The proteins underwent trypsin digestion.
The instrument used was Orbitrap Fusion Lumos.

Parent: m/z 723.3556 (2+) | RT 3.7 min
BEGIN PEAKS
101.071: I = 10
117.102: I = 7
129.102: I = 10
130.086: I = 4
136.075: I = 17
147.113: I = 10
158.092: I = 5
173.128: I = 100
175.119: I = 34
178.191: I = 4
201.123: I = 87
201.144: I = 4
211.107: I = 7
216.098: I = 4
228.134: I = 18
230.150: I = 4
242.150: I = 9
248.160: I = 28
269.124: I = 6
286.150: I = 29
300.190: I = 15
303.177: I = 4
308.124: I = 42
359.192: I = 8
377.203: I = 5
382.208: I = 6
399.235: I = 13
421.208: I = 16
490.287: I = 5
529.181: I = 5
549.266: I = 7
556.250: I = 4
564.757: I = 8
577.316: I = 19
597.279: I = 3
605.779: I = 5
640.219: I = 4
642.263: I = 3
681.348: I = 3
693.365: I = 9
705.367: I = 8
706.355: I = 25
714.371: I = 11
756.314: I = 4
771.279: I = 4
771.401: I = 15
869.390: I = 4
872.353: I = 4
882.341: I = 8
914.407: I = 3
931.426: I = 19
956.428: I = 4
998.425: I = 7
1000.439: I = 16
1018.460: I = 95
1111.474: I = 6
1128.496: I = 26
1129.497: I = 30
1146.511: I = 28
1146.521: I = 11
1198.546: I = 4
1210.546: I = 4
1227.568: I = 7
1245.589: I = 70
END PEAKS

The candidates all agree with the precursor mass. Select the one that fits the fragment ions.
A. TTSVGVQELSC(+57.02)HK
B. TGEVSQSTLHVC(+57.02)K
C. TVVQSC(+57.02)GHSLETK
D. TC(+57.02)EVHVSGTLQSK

TVVQSC(+57.02)GHSLETK, listed as C. Matched ions (b and y): 1 for A, 1 for B, 16 for C and 1 for D.

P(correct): 0.99
Peak annotations:
imm(Q)	101.07
y1-H2O	129.10
y1-NH3	130.09
y1	147.11
a2	173.13
b2	201.12
int(QS)	216.10
int(VQ)	228.13
y2-H2O	230.15
y2	248.16
b3	300.19
y3-H2O	359.19
y3	377.20
y4	490.29
y10-H2O 2+	564.76
y5	577.32
y6	714.37
y7	771.40
b8	869.39
y8-NH3	914.41
y8	931.43
b9	956.43
y9-H2O	1000.44
y9	1018.46
y10-H2O	1128.50
y10-NH3	1129.50
y10	1146.52
b11	1198.55
y11-H2O	1227.57
y11	1245.59